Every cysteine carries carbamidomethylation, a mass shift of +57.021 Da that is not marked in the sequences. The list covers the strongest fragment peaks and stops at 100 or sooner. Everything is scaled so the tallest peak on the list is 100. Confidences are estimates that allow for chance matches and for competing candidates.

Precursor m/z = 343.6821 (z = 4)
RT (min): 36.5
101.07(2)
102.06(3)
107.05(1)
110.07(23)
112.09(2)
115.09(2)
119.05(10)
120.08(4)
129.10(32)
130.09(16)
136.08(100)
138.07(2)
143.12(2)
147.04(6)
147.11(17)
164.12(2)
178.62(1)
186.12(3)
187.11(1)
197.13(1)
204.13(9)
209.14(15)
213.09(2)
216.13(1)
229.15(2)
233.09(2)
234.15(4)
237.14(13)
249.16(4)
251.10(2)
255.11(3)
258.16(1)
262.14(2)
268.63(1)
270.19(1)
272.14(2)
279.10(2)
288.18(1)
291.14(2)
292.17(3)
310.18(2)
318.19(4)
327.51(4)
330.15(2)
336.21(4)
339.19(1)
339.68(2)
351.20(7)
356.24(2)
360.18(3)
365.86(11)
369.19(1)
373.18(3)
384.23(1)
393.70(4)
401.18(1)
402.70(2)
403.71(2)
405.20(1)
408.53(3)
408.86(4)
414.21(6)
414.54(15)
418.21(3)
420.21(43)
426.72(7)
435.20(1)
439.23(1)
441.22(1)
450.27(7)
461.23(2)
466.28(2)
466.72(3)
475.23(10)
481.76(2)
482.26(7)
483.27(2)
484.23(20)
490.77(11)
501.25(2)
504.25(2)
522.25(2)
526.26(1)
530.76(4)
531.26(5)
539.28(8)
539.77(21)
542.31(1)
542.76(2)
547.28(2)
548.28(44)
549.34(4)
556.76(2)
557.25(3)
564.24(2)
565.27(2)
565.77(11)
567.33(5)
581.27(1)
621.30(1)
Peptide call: IYDREQTRYK
Confidence: 99%
Calculated mass: 1370.6943 Da | Precursor error: +3.7 ppm | Observed mass: 1370.699 Da | Order not shown by the fragments: E5-Q6
Peak annotations:
ion	m/z
Y immonium	136.08
b_4	548.28
y_9^3+	420.21
y_1-H2O	129.10
y_8-NH3^2+	539.77
y_1	147.11
y_1-NH3	130.09
y_7^2+	490.77
y_8^3+	365.86
y_8-H2O^2+	539.28
y_7-NH3^2+	482.26
internal REQ	414.21
y_4	567.33
b_4-NH3	531.26
y_7^3+	327.51
a_2	249.16
y_2-H2O	292.17
E immonium	102.06
internal YD-CO	251.10
y_7-H2O^2+	481.76
y_5-NH3^2+	339.68
internal YDRE	564.24
y_2	310.18
internal DR	272.14
R-NH3 immonium	112.09
y_3	466.28
internal YD	279.10
Q immonium	101.07
y_6-H2O^2+	403.71
internal DRE	401.18
y_9-NH3^2+	621.30
y_5-H2O^2+	339.19
internal TR	258.16
internal YDR	435.20

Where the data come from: The sample is from Homo sapiens. Recorded for this sample: material: colorectal tissue, microdissected cells (FFPE); clinical group: normal mucosa. The protease here was trypsin. Method used for fragmentation: HCD.